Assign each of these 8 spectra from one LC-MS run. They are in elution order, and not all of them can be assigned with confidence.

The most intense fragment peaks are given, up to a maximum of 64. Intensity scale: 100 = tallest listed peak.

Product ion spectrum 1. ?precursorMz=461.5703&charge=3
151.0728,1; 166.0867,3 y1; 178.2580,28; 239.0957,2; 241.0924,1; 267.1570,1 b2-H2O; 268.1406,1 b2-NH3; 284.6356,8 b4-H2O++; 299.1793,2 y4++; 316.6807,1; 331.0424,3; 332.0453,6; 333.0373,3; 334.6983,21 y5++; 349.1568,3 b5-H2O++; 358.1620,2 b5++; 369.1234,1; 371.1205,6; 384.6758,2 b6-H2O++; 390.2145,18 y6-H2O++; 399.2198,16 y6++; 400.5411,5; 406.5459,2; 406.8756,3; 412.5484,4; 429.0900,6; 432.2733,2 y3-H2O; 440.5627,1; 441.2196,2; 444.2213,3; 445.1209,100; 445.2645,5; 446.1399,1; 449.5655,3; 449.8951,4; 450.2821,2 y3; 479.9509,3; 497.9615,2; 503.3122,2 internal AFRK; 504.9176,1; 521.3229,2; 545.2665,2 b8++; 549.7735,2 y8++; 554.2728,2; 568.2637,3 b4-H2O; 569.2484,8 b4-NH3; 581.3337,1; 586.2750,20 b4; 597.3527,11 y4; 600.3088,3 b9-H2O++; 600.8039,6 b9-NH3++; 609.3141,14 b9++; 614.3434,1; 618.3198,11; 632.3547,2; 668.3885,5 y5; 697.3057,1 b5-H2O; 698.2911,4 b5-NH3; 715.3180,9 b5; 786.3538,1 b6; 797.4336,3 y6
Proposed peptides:
* QRWDEAFRKF	0.99
Chemical formula: C64H91N19O16
Taxon: Homo sapiens
Neutral mass: 1381.689 Da

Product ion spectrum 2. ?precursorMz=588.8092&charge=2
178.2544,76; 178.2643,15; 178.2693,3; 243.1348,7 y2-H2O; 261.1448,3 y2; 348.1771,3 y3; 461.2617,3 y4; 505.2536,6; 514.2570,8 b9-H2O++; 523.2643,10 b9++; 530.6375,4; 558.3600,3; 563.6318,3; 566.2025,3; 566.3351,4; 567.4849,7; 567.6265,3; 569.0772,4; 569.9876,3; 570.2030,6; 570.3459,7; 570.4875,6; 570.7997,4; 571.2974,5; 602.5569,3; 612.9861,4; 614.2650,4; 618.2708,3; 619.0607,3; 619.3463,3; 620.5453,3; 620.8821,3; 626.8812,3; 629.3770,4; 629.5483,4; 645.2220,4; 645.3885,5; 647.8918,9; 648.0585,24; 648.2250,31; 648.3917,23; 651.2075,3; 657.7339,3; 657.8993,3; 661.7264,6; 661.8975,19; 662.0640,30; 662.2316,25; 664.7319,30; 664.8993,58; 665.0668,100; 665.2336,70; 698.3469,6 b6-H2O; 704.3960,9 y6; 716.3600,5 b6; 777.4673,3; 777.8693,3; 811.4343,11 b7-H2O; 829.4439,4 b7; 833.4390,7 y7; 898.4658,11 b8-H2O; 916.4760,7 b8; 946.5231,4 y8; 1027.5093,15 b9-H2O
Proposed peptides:
* ETIESRLSEL	0.85
* ETIERSLSEL	0.05
The order of two neighbouring residues is in doubt.
Chemical formula: C49H85N13O20
Taxon: Homo sapiens
Neutral mass: 1175.604 Da

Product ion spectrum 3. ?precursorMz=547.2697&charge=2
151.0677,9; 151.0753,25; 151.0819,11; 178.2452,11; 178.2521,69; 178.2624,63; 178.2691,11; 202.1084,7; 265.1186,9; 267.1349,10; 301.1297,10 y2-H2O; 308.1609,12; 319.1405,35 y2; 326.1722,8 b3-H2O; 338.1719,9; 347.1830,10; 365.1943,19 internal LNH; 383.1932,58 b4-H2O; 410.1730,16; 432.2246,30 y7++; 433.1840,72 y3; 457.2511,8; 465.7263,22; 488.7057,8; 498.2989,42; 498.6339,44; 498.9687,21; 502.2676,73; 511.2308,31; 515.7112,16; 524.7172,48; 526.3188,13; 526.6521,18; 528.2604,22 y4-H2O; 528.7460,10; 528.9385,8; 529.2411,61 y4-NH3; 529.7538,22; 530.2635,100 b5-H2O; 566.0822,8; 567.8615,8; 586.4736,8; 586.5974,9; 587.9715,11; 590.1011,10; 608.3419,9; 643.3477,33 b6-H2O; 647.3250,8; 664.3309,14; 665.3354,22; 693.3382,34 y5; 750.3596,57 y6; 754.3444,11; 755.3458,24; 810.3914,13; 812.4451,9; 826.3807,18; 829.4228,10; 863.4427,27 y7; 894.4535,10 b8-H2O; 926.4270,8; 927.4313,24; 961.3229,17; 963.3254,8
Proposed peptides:
* ETLGFLNHY	0.99
Chemical formula: C51H72N12O15
Taxon: Homo sapiens
Neutral mass: 1092.525 Da
Another precursor seems to contribute: YTYPTGAATF, 2+, precursor 546.26. Ions: 265.1186 (b2), 267.1349 (y2), 338.1719 (y3), 664.3309 (y7), 754.3444 (b7), 926.4270 (b9)

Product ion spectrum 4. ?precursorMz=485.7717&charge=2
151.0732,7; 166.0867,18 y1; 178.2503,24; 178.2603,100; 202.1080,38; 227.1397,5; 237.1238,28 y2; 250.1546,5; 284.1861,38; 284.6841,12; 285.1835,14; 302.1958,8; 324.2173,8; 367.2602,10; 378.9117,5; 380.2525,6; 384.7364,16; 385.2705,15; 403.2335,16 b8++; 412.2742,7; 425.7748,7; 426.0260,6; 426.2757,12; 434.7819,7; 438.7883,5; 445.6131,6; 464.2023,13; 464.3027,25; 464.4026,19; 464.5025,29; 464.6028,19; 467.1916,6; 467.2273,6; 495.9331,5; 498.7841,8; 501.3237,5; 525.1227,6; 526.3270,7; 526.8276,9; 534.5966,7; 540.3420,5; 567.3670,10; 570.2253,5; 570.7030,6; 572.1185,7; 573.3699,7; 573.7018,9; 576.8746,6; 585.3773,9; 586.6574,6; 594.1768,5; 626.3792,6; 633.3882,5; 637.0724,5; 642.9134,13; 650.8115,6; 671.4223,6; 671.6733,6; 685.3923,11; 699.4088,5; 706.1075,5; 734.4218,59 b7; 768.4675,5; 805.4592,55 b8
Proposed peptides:
* VHIDLGVAF	0.65
* VAIFGFVAF	0.05
More than one sequence is compatible with the scan.
Neutral mass: 969.529 Da

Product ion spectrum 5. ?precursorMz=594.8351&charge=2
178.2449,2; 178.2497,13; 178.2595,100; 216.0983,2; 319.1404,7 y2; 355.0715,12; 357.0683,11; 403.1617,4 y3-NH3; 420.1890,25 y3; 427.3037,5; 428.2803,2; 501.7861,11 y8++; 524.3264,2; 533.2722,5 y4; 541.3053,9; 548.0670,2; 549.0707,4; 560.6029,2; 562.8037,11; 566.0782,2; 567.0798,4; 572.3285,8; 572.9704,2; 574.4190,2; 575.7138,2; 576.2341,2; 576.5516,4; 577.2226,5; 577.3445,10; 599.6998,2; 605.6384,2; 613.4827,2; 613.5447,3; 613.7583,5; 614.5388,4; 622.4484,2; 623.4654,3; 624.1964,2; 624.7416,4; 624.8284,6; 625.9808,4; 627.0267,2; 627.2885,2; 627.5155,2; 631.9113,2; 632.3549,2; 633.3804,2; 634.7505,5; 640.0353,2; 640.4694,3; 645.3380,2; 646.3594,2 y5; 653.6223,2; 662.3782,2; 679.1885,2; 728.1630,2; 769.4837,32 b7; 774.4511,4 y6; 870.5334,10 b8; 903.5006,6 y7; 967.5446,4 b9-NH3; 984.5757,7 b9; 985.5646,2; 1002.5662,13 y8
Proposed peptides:
* SVVEKLLTNW	0.99
Chemical formula: C55H89N13O16
Taxon: Homo sapiens
Neutral mass: 1187.656 Da

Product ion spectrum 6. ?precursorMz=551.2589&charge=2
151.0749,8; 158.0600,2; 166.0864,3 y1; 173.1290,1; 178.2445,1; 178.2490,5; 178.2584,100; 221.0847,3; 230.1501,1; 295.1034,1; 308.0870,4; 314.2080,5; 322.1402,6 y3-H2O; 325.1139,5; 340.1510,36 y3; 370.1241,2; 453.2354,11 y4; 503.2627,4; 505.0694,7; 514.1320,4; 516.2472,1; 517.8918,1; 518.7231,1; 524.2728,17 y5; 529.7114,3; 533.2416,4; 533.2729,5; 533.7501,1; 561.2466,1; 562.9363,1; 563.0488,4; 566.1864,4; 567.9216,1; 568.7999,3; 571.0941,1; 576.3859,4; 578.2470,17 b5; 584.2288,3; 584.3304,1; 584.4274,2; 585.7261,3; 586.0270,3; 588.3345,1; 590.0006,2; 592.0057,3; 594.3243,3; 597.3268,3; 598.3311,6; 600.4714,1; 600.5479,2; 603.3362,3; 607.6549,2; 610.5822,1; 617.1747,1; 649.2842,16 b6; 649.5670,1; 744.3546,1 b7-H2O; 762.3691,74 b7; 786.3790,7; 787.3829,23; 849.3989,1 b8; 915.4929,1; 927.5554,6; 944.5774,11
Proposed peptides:
* GIYDEAISSF	0.99
Chemical formula: C50H72N10O18
Taxon: Homo sapiens
Neutral mass: 1100.503 Da

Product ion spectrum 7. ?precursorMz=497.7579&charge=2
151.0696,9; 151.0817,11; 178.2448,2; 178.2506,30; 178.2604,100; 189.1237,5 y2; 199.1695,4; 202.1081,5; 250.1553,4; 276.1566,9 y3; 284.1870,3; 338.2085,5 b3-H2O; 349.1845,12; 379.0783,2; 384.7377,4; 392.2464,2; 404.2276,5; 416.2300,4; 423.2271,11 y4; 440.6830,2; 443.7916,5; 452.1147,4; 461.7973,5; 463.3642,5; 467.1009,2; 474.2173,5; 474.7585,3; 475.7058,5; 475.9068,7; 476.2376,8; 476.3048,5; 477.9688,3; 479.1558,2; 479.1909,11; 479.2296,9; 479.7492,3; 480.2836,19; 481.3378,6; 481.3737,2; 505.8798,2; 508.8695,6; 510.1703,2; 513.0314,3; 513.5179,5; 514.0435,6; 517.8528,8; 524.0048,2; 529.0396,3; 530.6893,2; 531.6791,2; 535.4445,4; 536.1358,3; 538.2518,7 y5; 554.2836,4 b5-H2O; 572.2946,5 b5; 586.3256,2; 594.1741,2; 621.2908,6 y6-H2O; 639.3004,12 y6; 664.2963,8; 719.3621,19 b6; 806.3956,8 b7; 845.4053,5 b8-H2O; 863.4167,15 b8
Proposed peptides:
* EIITDFSGI	0.99
Chemical formula: C45H71N9O16
Taxon: Homo sapiens
Neutral mass: 993.501 Da

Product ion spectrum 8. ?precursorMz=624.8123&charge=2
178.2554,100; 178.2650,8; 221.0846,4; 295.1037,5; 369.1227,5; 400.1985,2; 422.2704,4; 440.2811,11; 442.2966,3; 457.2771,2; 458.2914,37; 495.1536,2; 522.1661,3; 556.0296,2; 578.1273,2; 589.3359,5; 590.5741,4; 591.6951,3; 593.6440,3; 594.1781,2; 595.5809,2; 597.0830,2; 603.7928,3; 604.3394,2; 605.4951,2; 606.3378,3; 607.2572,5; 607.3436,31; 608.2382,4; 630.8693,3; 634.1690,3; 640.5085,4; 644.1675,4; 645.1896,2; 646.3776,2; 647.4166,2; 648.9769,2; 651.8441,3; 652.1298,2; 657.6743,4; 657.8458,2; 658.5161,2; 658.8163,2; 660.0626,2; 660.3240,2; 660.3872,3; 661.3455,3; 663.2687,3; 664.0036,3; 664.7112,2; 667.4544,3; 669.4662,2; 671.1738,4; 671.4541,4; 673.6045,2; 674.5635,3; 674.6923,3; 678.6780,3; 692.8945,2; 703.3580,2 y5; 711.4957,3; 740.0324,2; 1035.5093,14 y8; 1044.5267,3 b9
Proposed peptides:
* NVFNATFHIW	0.90
Chemical formula: C61H81N15O14
Taxon: Homo sapiens
Neutral mass: 1247.610 Da

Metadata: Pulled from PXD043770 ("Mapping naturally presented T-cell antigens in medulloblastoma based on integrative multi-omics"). Organism(s): Homo sapiens. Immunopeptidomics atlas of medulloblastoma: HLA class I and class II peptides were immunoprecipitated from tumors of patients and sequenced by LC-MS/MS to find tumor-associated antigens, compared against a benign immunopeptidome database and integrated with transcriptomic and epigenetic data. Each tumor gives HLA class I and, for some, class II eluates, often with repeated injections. No protease step here; the peptides were measured undigested. The mass spectrometer used was Orbitrap Fusion Lumos, with CID as the fragmentation method.